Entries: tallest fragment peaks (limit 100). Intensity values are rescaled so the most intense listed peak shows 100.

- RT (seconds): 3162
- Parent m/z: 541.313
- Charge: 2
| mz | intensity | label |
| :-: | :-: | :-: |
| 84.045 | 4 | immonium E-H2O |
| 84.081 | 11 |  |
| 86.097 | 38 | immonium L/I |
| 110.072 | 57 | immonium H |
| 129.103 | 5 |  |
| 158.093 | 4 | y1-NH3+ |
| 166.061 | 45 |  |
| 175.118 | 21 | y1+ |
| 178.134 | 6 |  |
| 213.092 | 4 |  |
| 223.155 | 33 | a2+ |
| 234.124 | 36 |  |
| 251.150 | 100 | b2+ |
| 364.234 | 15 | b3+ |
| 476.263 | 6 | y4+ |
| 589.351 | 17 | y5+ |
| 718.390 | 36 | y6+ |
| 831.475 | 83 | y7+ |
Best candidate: LHLELMVAR
Confidence in the match: 99%
Molecular formula: C48H84N14O12S | Matched intensity: 79% | Backbone bonds with an ion: 5 of 8 | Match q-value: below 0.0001

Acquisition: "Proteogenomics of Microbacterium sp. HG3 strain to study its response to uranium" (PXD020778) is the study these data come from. The biological source of the sample is Microbacterium sp. Sample conditions: strain: HG3. Cleavage enzyme: trypsin. Instrument: Q Exactive HF.